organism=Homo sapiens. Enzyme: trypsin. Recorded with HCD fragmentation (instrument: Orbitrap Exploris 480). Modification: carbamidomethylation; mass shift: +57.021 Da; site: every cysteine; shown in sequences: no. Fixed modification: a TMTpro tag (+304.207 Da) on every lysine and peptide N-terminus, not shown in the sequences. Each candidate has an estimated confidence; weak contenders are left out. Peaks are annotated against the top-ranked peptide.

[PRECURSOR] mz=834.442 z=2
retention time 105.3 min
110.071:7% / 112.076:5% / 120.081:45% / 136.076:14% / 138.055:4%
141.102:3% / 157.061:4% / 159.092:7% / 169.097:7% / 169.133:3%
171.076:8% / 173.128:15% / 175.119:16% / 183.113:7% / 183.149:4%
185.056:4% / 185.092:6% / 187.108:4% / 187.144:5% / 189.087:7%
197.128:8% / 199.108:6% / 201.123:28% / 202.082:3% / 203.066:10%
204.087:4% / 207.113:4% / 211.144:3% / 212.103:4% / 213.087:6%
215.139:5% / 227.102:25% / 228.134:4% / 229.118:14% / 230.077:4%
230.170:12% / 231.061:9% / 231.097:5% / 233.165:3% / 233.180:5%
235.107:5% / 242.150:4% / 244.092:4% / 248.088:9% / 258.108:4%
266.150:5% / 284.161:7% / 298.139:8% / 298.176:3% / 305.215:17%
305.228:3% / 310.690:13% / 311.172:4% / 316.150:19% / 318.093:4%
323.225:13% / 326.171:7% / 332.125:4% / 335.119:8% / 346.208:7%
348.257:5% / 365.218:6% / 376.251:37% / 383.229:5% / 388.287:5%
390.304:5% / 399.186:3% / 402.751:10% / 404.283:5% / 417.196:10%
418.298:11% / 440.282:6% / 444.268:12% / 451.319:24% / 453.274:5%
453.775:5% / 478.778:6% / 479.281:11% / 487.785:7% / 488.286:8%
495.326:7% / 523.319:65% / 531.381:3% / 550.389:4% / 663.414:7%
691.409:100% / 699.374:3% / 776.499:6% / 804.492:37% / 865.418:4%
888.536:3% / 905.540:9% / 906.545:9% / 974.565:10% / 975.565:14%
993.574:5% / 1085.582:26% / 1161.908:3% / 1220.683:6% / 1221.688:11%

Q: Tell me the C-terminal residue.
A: Asparagine (N).

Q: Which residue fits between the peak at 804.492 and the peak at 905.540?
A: The interval measures 101.048 and matches threonine (T), residue mass 101.048.

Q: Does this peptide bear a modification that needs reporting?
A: Nope.

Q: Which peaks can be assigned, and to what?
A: 248.09 = y2, 335.12 = y3, 376.25 = b1, 523.32 = b2, 691.41 = b4, 804.49 = b5, 905.54 = b6, 1220.68 = b9, 230.08 = y2-H2O, 231.06 = y2-NH3, 318.09 = y3-NH3, 974.57 = b7-H2O, 348.26 = a1, 495.33 = a2, 663.41 = a4, 776.50 = a5, 298.14 = internal SLD-H2O, 316.15 = internal SLD, 383.23 = internal PALT, 417.20 = internal TSLD, 120.08 = immonium F, 305.22 = tag ion, 906.55 = b6 M+1

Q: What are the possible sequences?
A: {"AFPALTSLDLSDN": "confident, 99%"}

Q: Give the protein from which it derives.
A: Monocyte differentiation antigen CD14 (CD14, P08571), residues 192 to 204.